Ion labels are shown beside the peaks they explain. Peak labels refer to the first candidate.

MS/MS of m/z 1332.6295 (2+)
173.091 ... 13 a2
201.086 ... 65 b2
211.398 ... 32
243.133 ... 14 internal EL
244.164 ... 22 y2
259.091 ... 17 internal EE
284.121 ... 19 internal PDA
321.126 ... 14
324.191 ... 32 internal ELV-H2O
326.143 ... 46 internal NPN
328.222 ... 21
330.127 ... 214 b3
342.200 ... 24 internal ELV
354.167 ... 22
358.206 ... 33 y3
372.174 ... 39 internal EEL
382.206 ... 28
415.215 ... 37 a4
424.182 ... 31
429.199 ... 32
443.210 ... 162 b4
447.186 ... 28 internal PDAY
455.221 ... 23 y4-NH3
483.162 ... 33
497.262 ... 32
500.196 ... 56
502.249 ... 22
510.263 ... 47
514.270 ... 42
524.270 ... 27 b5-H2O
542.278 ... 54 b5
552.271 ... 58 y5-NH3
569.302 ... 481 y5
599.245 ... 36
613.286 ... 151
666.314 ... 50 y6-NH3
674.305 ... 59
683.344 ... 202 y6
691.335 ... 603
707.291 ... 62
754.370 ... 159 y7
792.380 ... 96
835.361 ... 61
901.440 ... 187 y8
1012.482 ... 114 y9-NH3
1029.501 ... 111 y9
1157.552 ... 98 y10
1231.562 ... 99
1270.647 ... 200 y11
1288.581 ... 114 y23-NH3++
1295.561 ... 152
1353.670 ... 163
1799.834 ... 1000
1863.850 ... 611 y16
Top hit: AEELVASTPDAYM[Oxidation]LQQFANPNNPK (near certain)
Protein match: Cysteine synthase (A6XGU9)
Position in protein: 143-166
Precursor neutral mass: 2663.244 Da
Residues the ladder does not order: A1-E2, A6-T8, P9-M13, P20-N21, P23-K24

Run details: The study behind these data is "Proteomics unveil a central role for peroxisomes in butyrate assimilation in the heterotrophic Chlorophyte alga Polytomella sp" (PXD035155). Source organism: Polytomella sp. SAG 198.80. The sample: strain: SAG 198.80; material: cells; medium: HAP medium with acetate (1 gC/L); time: exponential growth phase. Enzyme: trypsin. Data were collected on Q Exactive HF.